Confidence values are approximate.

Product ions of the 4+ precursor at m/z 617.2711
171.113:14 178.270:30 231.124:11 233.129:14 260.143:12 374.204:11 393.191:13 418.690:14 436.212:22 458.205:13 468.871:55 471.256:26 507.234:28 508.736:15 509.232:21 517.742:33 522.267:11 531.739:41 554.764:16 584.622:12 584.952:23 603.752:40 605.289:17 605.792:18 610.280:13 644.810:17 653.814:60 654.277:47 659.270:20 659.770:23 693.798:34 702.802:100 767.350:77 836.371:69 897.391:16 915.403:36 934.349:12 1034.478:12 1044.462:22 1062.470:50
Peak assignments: y3 at 393.191, y4 at 507.234, y6 at 767.350, y10^2 at 603.752, y11^2 at 654.277, y12^2 at 702.802, y12^3 at 468.871, b2 at 260.143, b7 at 915.403, b7^2 at 458.205, b8 at 1062.470, b8^2 at 531.739, y7-H2O at 836.371, y7-H2O^2 at 418.690, y10-H3PO4^2 at 554.764, y11-H3PO4^2 at 605.289, y12-H3PO4^2 at 653.814, b7-H2O at 897.391, b8-H2O at 1044.462, a8 at 1034.478, y11-H3PO4^2+i at 605.792
Leading candidate: MKHPYEEFPTGS(+79.97)KSPYNMSR
Confidence in the match: toss-up, 60%
Other possibilities: MKHPYEEFPTGSKS(+79.97)PYNMSR (long shot, 30%)
The fragments leave the site open.
Measured neutral mass: 2465.055 Da

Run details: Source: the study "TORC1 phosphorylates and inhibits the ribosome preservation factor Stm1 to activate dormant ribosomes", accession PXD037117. Organisms in this study: Saccharomyces cerevisiae and Homo sapiens. Which instrument? Orbitrap Fusion Lumos.